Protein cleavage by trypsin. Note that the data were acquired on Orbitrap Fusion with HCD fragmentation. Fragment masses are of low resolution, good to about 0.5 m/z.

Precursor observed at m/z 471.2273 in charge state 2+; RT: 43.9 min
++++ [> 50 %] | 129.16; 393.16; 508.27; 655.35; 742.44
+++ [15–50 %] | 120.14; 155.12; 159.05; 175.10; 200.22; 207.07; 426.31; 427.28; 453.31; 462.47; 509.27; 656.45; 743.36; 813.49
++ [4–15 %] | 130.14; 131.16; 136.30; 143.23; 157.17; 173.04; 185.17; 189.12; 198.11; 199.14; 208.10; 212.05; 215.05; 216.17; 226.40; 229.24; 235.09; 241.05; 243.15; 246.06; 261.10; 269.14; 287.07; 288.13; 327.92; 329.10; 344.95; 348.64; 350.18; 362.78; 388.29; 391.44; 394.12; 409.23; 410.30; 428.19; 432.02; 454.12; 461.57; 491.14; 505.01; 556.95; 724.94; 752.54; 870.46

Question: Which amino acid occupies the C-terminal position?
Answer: Arginine, symbol R.

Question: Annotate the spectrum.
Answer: 175.10 (y_1); 246.06 (y_2); 393.16 (y_3); 508.27 (y_4); 655.35 (y_5); 742.44 (y_6); 813.49 (y_7); 870.46 (y_8); 129.16 (b_2); 200.22 (b_3); 287.07 (b_4); 157.17 (y_1-H2O); 229.24 (y_2-NH3); 269.14 (b_4-H2O); 462.47 (precursor-H2O 2+); 120.14 (imm F); 394.12 (y_3 isotope); 509.27 (y_4 isotope); 656.45 (y_5 isotope); 743.36 (y_6 isotope)

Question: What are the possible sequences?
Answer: AGASFDFAR
Reliability: 99%

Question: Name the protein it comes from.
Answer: SapC family protein (KEC54_13510, A0AAX3WLK2), residues 26 to 34 (other genes whose proteins hold it: 2).